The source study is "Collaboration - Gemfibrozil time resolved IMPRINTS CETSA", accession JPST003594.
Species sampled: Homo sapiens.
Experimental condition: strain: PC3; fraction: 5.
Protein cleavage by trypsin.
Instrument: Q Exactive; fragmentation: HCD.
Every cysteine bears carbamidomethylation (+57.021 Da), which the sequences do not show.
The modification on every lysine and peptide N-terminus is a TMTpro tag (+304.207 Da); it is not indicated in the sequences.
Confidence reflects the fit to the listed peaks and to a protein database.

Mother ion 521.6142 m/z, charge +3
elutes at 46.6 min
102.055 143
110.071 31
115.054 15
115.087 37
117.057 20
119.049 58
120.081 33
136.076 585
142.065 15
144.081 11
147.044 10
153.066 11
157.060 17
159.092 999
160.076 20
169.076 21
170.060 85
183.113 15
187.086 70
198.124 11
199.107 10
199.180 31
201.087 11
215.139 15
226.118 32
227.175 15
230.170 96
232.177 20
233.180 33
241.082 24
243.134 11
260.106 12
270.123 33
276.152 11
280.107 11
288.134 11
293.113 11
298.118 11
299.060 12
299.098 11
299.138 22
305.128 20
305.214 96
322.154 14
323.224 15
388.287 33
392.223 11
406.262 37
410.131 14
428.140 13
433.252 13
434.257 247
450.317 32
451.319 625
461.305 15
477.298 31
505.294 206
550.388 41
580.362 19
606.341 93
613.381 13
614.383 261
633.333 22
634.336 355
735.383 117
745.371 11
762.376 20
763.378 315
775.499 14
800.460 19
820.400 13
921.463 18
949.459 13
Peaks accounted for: 451.319 -> y1, 614.383 -> y2, 800.460 -> y3, 434.257 -> b1, 505.294 -> b2, 634.336 -> b3, 763.378 -> b4, 949.459 -> b5, 392.223 -> y3-NH3^2+, 745.371 -> b4-H2O, 406.262 -> a1, 477.298 -> a2, 606.341 -> a3, 735.383 -> a4, 921.463 -> a5, 201.087 -> int. AE, 102.055 -> immonium E, 136.076 -> immonium Y, 159.092 -> immonium W, 305.214 -> tag ion
Top hit: EAEEWYK (almost certain)
Modified residues: only the fixed ones
Monoisotopic mass: 1561.8274 Da
Precursor error: -4.2 ppm
Matched intensity: 77%
Precursor neutral mass: 1561.821 Da
Specificity: one end was not made by the enzyme